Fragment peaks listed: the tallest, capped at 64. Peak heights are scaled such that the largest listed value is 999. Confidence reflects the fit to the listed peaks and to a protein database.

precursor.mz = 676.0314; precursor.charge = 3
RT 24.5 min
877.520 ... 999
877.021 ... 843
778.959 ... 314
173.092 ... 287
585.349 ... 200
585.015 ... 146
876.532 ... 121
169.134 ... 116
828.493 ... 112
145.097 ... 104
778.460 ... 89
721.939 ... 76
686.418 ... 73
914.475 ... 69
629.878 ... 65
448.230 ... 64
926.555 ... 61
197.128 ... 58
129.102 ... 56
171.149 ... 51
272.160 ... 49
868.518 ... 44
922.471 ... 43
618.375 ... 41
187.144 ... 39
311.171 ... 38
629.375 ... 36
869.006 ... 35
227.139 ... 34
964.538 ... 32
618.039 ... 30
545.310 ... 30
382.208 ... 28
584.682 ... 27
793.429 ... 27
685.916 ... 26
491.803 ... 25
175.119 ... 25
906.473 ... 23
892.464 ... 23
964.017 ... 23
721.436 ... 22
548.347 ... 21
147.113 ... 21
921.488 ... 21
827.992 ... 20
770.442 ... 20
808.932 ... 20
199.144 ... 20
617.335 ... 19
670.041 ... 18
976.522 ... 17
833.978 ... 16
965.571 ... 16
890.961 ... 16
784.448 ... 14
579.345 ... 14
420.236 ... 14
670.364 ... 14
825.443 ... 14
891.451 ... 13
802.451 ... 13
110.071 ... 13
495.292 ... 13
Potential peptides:
- VVGGRYGLSSKEFTPAMVK | probable
Mass error: +0.3 ppm | Share of listed intensity explained: 9% | Cleavages seen: 10 of 18 | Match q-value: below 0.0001 | Protein: Pyruvate flavodoxin/ferredoxin oxidoreductase domain protein (Amuc_0799, B2UQ98) | Residues: 371-389 | Organism: Akkermansia muciniphila | Neutral mass: 2025.072 Da | Order not shown by the fragments: G3-L8, F13-T14, P15-A16
Peak assignments: 147.113 y1; 545.310 y5; 793.429 y7; 922.471 y8; 914.475 y17++; 964.017 y18++; 199.144 b2; 802.451 b8; 976.522 b10; 617.335 b12++; 825.443 b16++; 890.961 b17++; 129.102 y1-H2O; 784.448 b8-H2O; 171.149 a2; 670.364 precursor-NH3+++

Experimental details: This sample is of Akkermansia muciniphila ATCC BAA-835 origin. The study examines how the gut bacterium Akkermansia muciniphila MucT adapts at the proteome level to dietary proanthocyanidins, with attention to iron acquisition and xenosiderophore uptake. Cultures were grown in basal medium with cranberry PACs, grape skin PACs, urolithin A or a vehicle control, in triplicate, and harvested after 12 and 21 hours. Sample details: strain: MucT (ATCC BAA-835); material: cells; medium: basal medium; treatment: vehicle control; time: 12 h. The protein sample was treated with trypsin for digestion. MS/MS on Orbitrap Exploris 480, fragmentation by HCD.